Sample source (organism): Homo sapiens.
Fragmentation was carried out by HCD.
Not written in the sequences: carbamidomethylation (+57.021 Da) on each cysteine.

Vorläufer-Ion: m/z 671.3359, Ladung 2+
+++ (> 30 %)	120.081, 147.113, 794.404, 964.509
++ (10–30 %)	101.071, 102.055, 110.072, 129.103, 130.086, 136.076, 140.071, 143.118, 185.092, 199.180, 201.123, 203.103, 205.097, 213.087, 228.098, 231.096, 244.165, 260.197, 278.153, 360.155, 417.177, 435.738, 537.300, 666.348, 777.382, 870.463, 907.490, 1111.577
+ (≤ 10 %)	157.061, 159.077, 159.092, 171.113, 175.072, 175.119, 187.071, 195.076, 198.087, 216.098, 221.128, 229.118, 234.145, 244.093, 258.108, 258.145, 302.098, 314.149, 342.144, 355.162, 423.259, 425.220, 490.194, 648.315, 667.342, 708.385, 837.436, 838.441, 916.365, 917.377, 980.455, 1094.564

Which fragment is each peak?
y1 at 147.113, y2 at 260.197, y3 at 423.259, y4 at 537.300, y5 at 666.348, y6 at 794.404, y7 at 907.490, y8 at 964.509, y9 at 1111.577, b2 at 231.096, y1-H2O at 129.103, y1-NH3 at 130.086, y6-NH3 at 777.382, b2-H2O at 213.087, b3-H2O at 360.155, b4-H2O at 417.177, a1 at 102.055, a2 at 203.103, int(GL-CO) at 143.118, int(GL) at 171.113, int(FG) at 205.097, int(EN-CO) at 216.098, int(EN) at 244.093, int(QE) at 258.108, imm Q at 101.071, imm F at 120.081, imm Y at 136.076

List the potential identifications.
ETFGLQENYIK
Probability: 0.99

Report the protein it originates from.
NEDD8 ultimate buster 1 (NUB1, Q9Y5A7), residues 118 to 128.

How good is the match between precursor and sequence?
Referenced to the computed m/z of 671.3379, the error is -3.0 ppm.

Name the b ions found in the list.
b2.

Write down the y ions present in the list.
y1, y2, y3, y4, y5, y6, y7, y8 and y9.